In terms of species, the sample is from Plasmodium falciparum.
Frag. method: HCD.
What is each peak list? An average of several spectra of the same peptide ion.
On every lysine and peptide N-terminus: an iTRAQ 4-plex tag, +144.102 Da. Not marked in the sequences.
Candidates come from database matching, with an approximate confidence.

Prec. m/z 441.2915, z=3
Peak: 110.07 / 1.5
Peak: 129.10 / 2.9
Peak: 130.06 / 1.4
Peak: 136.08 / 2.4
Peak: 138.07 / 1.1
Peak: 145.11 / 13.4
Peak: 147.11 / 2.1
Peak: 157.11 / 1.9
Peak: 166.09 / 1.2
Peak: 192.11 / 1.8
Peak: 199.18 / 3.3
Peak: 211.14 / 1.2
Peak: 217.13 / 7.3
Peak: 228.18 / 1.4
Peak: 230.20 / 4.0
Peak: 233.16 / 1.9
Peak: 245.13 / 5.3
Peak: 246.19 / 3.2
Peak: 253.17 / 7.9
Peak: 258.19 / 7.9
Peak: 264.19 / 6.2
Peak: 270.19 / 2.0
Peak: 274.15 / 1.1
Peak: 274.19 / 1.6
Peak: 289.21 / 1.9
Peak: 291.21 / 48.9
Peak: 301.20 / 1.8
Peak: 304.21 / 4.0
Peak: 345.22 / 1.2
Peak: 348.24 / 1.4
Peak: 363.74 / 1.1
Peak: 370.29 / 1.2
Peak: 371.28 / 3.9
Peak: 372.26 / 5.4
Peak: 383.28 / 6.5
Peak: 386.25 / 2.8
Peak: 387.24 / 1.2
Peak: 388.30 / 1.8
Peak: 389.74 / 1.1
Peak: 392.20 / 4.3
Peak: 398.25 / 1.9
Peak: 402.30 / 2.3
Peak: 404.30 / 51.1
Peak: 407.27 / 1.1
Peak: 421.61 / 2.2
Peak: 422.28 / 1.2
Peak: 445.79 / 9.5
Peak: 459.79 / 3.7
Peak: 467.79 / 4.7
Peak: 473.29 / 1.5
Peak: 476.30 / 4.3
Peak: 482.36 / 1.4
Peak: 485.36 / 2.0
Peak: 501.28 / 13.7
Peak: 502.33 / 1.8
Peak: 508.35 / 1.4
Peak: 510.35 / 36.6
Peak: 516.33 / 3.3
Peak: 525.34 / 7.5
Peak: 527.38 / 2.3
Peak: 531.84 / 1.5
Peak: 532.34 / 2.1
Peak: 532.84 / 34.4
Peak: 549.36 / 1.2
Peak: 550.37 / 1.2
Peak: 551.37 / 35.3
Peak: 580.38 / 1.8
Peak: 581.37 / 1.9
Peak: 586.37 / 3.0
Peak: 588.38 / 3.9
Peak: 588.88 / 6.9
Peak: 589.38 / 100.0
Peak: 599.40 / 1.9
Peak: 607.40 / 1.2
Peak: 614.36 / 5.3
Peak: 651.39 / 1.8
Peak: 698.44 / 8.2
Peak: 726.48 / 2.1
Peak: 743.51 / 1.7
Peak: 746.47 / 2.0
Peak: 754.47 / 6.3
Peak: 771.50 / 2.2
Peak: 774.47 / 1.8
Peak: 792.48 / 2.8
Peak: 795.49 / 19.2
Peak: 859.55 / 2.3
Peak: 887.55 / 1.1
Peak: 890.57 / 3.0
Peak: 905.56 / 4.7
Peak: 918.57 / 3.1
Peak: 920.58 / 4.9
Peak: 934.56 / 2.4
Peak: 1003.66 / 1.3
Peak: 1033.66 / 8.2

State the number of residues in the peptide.
Residue count: 8.

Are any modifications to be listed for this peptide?
The answer is no.

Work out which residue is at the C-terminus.
K = lysine.

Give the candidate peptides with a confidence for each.
- IIRPFFLK, confident, 99%

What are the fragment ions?
  291.21 y1
  404.30 y2
  551.37 y3
  698.44 y4
  795.49 y5
  398.25 y5 2+
  476.30 y6 2+
  532.84 y7 2+
  258.19 b1
  371.28 b2
  527.38 b3
  264.19 b3 2+
  771.50 b5
  386.25 b5 2+
  918.57 b6
  459.79 b6 2+
  516.33 b7 2+
  274.19 y1-NH3
  389.74 y5-NH3 2+
  934.56 y6-NH3
  467.79 y6-NH3 2+
  510.35 b3-NH3
  607.40 b4-NH3
  304.21 b4-NH3 2+
  754.47 b5-NH3
  230.20 a1
  743.51 a5
  890.57 a6
  217.13 int. PF-CO
  245.13 int. PF
  270.19 int. IR
  392.20 int. PFF
  145.11 cleaved tag